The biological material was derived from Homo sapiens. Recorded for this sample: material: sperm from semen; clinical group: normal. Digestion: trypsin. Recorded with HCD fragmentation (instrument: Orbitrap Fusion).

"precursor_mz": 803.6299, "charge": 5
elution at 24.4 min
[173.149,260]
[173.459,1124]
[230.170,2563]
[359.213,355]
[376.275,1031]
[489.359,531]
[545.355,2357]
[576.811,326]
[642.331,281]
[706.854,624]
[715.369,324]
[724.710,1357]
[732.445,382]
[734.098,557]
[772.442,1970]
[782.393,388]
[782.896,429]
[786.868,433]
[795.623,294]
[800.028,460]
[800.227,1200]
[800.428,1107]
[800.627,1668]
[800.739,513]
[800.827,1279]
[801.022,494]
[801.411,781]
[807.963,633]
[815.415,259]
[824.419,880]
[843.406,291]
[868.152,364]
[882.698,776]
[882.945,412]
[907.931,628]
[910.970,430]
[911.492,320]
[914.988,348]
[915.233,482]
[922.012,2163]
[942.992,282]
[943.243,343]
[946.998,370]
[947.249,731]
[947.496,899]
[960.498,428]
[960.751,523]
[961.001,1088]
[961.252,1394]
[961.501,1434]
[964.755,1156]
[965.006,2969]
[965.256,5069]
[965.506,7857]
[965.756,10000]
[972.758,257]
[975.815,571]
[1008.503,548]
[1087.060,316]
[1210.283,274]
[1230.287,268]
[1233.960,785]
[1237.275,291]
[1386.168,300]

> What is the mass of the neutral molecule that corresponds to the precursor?
4013.113 Da [(m/z − 1.00728) × 5].

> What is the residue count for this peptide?
Residues: 23.

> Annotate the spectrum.
y1 +K(tmt) = 376.275; y2 +I = 489.359; y4 +NE = 732.445; y5 2+ +K(tmt) = 545.355; y9 2+ = 772.442; y10 2+ +A = 807.963; y12 2+ +PM = 922.012; y13 3+ +K(tmt) = 734.098; y16 3+ +C(cam)LE = 868.152; b1 +(tmt)-E = 359.213; b5 2+ = 576.811; b6 2+ +M = 642.331; b7 2+ +E = 706.854; b8 2+ +C(cam) = 786.868; b9 2+ +L = 843.406; b10 2+ +E = 907.931; b11 3+ +K(tmt) = 724.710; b13 3+ +PM = 800.739; b14 3+ +A = 824.419; b18 3+ = 975.815; precursor-H2O 5+ = 800.028; precursor-NH3 5+ = 800.227; tag ion = 230.170; precursor-NH3 5+ isotope = 800.428; precursor-NH3 5+ 2nd isotope = 800.627; precursor-NH3 5+ 3rd isotope = 800.827

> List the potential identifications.
(tmt)-EFK(tmt)EC(cam)MEC(cam)LEK(tmt)PMAPQNDK(tmt)NEIK(tmt) - 0.99